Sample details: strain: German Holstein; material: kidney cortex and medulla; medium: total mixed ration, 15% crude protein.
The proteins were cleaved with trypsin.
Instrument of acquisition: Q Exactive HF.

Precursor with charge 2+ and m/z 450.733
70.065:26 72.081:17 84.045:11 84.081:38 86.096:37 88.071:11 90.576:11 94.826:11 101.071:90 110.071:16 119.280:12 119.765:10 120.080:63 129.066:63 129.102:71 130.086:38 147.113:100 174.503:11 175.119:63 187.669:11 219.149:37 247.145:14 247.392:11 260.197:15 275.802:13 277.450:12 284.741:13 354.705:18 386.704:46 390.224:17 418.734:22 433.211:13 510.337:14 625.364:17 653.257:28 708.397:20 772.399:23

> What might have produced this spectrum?
GAM(ox)DHLLK (99%)

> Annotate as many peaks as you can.
K-NH3 immonium (84.081), L/I immonium (86.096), a2 (101.071), H immonium (110.071), b2 (129.066), y1-H2O (129.102), y1-NH3 (130.086), y1 (147.113), y2 (260.197), y6-CH4SO^2 (354.705), y6^2 (386.704), p-CH4SO^2 (418.734), y4 (510.337), y5 (625.364), y6 (772.399)